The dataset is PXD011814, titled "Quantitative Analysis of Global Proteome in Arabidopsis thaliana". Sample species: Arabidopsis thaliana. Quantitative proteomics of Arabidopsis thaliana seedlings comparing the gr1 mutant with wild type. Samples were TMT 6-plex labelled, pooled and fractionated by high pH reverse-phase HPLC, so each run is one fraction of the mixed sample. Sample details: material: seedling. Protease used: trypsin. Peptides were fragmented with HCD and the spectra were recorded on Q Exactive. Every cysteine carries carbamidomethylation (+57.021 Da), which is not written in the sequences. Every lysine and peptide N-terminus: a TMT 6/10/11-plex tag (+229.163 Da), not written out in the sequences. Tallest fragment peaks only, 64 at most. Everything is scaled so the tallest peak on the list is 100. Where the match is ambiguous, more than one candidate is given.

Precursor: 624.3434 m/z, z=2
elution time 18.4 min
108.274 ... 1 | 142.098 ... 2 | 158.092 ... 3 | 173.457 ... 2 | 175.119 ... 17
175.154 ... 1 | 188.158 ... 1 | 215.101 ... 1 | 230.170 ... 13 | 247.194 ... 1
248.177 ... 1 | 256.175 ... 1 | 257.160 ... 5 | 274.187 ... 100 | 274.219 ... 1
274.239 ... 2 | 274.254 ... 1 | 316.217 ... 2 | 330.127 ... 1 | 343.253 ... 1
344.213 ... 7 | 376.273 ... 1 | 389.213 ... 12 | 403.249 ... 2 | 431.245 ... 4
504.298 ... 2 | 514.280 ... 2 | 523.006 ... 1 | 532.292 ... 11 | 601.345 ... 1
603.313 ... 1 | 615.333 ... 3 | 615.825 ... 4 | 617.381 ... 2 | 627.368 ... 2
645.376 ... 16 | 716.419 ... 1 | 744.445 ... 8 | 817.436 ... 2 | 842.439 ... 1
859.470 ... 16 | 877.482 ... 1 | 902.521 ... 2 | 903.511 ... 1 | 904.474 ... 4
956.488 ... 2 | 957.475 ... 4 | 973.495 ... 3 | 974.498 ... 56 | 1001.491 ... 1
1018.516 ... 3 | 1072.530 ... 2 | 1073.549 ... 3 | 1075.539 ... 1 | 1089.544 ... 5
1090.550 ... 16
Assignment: NSTLVDDVR
Confidence: 99%
Molecular formula: C49[13C]4H91N14[15N]O19
Theoretical neutral mass: 1246.6720 Da
Error: +0.2 ppm
Intensity explained: 84%
Observed mass: 1246.672 Da
Order not fixed by the main ion series: none
Interpreted peaks: 158.092: y1-NH3+, 175.119: y1+, 215.101: internal VD, 230.170: cleaved tag, 256.175: y2-H2O+, 257.160: y2-NH3+, 274.187: y2+, 316.217: a1+, 330.127: internal VDD, 344.213: b1+, 389.213: y3+, 403.249: a2+, 431.245: b2+, 504.298: a3+, 514.280: b3-H2O+, 532.292: b3+, 603.313: y5+, 615.333: precursor-H2O++, 615.825: precursor-NH3++, 617.381: a4+, 627.368: b4-H2O+, 645.376: b4+, 744.445: b5+, 817.436: y7+, 842.439: b6-NH3+, 859.470: b6+, 904.474: y8+, 956.488: b7-H2O+, 957.475: b7-NH3+, 974.498: b7+